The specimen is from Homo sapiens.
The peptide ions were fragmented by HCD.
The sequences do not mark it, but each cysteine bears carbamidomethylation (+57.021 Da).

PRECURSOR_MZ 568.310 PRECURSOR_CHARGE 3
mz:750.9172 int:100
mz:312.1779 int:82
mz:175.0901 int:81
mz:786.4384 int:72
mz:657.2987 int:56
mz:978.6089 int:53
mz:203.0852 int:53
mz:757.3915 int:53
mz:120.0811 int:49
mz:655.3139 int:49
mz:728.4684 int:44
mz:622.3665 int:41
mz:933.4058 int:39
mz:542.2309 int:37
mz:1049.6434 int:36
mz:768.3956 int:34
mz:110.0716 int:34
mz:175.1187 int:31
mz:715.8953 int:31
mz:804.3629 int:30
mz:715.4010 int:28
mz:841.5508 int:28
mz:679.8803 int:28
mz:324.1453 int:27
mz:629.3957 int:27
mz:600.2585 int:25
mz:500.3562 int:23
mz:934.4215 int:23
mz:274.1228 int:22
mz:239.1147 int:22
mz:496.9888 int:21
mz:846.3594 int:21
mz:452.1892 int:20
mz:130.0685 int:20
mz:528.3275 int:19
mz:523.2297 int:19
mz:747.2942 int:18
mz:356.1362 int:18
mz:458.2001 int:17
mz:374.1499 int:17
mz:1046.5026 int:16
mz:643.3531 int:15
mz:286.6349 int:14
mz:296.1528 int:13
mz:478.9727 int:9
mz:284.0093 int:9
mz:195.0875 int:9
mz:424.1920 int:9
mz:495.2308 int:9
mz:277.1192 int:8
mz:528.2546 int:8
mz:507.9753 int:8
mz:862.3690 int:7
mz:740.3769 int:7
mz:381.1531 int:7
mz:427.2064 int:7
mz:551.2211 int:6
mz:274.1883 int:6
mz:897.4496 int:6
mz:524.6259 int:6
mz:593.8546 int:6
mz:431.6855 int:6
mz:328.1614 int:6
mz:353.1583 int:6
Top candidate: MAAADGHAHIVELLVR
P(correct): 0.99
Molecular formula: C74H123N23O21S; Calculated mass: 1701.8985 Da; Share of listed intensity explained: 45%; Protein match: GA-binding protein subunit beta-2 (GABPB2, Q8TAK5); Position in protein: 77-92; Protein's organism: Homo sapiens; Precursor neutral mass: 1701.908 Da; Residues the ladder does not order: none
Peak labels: 110.0716 (Imm-H), 175.0901 (a2), 175.1187 (y1), 195.0875 (internal GH), 203.0852 (b2), 274.1228 (b3), 274.1883 (y2), 381.1531 (internal ADGH), 431.6855 (b9++), 500.3562 (y4), 524.6259 (y15+++), 593.8546 (y10++), 622.3665 (y11++), 629.3957 (y5), 679.8803 (y12++), 715.4010 (y13++), 728.4684 (y6), 750.9172 (y14++), 786.4384 (y15++), 841.5508 (y7), 862.3690 (b9), 978.6089 (y8), 1049.6434 (y9)